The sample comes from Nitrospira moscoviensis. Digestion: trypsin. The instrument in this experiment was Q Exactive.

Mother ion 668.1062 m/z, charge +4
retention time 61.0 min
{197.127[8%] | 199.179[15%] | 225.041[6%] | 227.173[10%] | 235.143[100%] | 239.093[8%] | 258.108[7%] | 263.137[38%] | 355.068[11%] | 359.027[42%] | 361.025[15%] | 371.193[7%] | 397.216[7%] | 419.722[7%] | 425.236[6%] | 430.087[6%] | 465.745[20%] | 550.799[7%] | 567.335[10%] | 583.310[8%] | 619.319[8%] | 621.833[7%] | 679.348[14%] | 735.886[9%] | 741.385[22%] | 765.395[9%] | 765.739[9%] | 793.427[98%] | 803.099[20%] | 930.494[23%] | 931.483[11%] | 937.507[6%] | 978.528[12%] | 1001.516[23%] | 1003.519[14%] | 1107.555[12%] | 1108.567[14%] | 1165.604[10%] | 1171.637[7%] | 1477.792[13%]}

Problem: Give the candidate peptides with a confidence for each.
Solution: YVLVDREQPVLDAAVAHPELAAHR [very strong, 99%]

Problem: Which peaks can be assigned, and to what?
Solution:
* 235.143 = a2
* 793.427 = y7
* 263.137 = b2
* 930.494 = y8
* 1001.516 = y9
* 741.385 = b13-NH3²⁺
* 465.745 = y8²⁺
* 803.099 = y22³⁺
* 1003.519 = b8
* 679.348 = y13²⁺
* 1108.567 = b20²⁺
* 978.528 = b18-H2O²⁺
* 567.335 = y5
* 765.395 = y21³⁺
* 735.886 = y14²⁺
* 619.319 = internal PELAAH
* 197.127 = internal PV
* 550.799 = b9²⁺
* 621.833 = y12²⁺
* 371.193 = internal LDAA
* 1171.637 = y11
* 258.108 = internal EQ
* 397.216 = y7²⁺
* 425.236 = internal PVLD

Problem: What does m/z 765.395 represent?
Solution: The signal at m/z 765.395 is annotated y21³⁺: the last 21 residues (VDREQPVLDAAVAHPELAAHR), charge 3+.

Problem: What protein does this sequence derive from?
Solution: Uncharacterized protein (NITMOv2_4428, A0A0K2GIL4), residues 127 to 150.

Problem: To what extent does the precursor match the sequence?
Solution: m/z calculated: 668.1094. Resulting error: -4.8 ppm.

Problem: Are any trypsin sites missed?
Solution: The number of missed sites is 1: after R6.